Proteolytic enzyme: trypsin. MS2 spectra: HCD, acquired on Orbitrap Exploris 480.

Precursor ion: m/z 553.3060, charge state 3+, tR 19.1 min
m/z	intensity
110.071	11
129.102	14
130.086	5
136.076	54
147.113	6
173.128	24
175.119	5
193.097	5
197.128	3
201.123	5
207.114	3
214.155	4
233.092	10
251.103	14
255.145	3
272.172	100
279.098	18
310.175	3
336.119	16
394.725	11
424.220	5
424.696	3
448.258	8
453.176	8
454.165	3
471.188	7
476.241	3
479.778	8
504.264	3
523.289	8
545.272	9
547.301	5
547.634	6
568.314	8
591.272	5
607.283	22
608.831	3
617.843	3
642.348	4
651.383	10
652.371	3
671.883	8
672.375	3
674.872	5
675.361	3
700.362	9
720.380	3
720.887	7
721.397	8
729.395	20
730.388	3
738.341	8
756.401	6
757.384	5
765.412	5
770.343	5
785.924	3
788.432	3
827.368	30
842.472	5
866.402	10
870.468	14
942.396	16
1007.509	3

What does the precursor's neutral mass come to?
Evaluating 3 × (m/z − 1.00728) gives 1656.896 Da.

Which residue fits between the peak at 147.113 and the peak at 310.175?
With a residue mass of 163.063, tyrosine (Y) matches the gap of 163.062.

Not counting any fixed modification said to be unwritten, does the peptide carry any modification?
No.

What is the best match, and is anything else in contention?
SLDLRDGIHKVNYK
Confidence in the match: secure, 99%
Lower-ranked matches: none

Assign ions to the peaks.
136.076	imm(Y)
173.128	a2
729.395	y12(2+)
870.468	b8
129.102	y1-H2O
394.725	y6(2+)
110.071	imm(H)
651.383	y5
700.362	b6
448.258	y11(3+)
479.778	y8(2+)
671.883	y11(2+)
523.289	y4
568.314	b10(2+)
720.887	y12-NH3(2+)
756.401	b13(2+)
547.634	precursor-NH3(3+)
147.113	y1
842.472	a8
674.872	b12(2+)
757.384	b7
547.301	precursor-H2O(3+)
130.086	y1-NH3
424.220	y3
201.123	b2
504.264	b9(2+)
310.175	y2
617.843	b11(2+)